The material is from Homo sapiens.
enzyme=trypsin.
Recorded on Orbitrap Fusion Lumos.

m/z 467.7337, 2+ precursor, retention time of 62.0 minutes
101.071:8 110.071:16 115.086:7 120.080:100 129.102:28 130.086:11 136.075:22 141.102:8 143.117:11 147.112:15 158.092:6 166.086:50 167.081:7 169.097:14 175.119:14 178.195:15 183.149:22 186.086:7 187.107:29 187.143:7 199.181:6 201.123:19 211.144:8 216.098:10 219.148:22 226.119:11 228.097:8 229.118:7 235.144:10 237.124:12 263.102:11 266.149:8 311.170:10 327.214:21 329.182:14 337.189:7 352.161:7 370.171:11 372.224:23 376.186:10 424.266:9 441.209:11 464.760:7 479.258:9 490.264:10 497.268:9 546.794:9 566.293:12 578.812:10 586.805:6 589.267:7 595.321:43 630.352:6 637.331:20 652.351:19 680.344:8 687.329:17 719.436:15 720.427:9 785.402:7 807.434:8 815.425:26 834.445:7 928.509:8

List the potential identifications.
QSLPASNAF
Match probability: 0.99

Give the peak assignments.
101.071 → a1+
120.080 → immonium F
166.086 → y1+
216.098 → b2+
237.124 → y2+
311.170 → b3-H2O+
329.182 → b3+
370.171 → int PASN
441.209 → int PASNA
479.258 → b5-H2O+
497.268 → b5+
566.293 → b6-H2O+
589.267 → y6-NH3+
680.344 → b7-H2O+

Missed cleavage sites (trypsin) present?
No, none.

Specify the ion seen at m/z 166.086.
The ion observed at m/z 166.086 is y1+. It represents the last residue (F), charge 1+.

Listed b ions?
b2, b3 and b5.